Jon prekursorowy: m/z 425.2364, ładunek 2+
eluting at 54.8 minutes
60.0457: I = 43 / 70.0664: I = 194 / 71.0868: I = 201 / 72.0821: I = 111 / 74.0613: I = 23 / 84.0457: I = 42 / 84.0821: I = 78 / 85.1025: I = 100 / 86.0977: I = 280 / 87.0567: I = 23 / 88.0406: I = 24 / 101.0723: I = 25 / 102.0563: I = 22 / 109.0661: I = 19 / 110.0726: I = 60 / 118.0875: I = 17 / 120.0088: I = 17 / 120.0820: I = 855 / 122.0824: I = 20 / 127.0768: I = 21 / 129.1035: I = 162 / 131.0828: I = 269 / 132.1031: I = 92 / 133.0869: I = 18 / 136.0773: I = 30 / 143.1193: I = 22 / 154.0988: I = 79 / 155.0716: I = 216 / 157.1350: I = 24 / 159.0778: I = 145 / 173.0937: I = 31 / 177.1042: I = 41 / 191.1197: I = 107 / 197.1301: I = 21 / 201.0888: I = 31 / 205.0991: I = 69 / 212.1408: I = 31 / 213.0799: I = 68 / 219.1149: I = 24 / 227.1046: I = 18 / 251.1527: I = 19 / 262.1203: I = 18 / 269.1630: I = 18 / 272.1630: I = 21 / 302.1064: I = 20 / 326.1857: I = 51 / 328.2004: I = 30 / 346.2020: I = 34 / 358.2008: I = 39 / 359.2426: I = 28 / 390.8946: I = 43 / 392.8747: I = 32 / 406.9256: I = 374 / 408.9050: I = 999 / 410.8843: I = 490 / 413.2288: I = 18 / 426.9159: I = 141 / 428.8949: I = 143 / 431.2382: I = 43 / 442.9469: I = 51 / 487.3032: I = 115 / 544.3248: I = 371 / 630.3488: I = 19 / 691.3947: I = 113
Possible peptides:
1. SAFGGAARL, 99%
Modified residues: none; Calculated mass: 848.4505 Da; Intensity explained: 34%; Cleavages seen: 5 of 8; Source protein: BLOC-2 complex member HPS6 (HPS6, Q86YV9); Species: Homo sapiens; Order taken from the database: S1-A2, G5-A6, A7-R8
Identified fragments: 120.0820 immonium F | 544.3248 y6 | 86.0977 immonium L/I | 131.0828 a2 | 159.0778 b2 | 487.3032 y5 | 691.3947 y7 | 132.1031 y1 | 60.0457 a1 | 346.2020 y7(2+) | 359.2426 y3 | 262.1203 internal FGG

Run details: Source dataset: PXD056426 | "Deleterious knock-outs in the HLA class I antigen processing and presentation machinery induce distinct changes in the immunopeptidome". Species sampled: Homo sapiens. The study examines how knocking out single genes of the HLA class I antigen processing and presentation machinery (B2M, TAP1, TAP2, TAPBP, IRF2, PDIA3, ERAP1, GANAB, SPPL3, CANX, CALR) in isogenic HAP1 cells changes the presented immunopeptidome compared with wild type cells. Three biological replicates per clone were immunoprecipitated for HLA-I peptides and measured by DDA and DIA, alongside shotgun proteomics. Conditions of this sample: strain: HAP1; material: cultured cells; extract: HLA class I immunopeptides (W6/32 immunoprecipitation). Enzyme: none (no digestion step). Fragment spectra were generated by HCD and measured on Q Exactive HF.